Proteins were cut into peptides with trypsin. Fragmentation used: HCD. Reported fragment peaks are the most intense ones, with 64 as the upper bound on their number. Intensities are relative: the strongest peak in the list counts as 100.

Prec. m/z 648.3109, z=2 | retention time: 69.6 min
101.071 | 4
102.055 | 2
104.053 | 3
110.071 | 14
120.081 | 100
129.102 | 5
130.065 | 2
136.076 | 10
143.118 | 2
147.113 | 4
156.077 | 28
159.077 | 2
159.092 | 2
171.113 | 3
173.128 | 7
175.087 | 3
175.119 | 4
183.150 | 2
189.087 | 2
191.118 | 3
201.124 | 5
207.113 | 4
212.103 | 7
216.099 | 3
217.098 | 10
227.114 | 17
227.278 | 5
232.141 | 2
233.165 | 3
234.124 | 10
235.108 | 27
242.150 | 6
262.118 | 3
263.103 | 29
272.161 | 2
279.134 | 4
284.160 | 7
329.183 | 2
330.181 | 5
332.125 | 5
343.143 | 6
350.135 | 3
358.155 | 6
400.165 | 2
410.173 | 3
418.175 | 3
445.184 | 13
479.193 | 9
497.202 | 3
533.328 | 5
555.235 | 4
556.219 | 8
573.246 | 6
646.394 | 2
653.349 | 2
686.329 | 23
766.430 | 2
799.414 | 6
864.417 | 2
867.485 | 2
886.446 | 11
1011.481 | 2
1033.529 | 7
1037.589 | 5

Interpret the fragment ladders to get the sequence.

The precursor appears at m/z 648.3109 with charge 2+; its neutral mass is 1294.607 Da.

y ions read from the C-terminal end; the starting point is water plus a proton (19.018):
y1 156.077: +137.059 = H
y2 227.114: +71.037 = A
y3 358.155: +131.041 = M
y4 445.184: +87.029 = S
y5 573.246: +128.062 = Q
y6 686.329: +113.083 = L/I
y7 799.414: +113.085 = L/I
y8 886.446: +87.032 = S
Between the last y ion and the whole peptide (MH+): 409.17 = an unread stretch

Stepping through the b ions from the N-terminus, beginning from a proton (1.007):
b2 263.103: +262.096 = a gap, perhaps D + F, or M + M
b3 410.173: +147.070 = F
b4 497.202: +87.029 = S

So far the sequence reads [262.096]FSLLQSMAH, with masses in place of the unread parts. L stands for leucine or isoleucine, which have the same mass.

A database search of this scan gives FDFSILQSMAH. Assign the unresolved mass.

FD weighs 262.095, for the gap of 262.096.
Calculated mass 1294.602 Da; observed 1294.607 Da.

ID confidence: 99%
Annotated peaks:
imm(F)	120.081
b2	263.103
y1	156.077
a2	235.108
y6	686.329
y2	227.114
imm(H)	110.071
y4	445.184
y8	886.446
b4-H2O	479.193
y5-NH3	556.219
int(SI-CO)	173.128
y7	799.414
y5	573.246
int(LQ)	242.150
y3	358.155
int(DFS-H2O)	332.125
int(SI)	201.124
y5-H2O	555.235
imm(Q)	101.071
int(DFS)	350.135
b4	497.202
b3	410.173
int(QS)	216.099
int(QSMA)	418.175
imm(M)	104.053
int(LQS)	329.183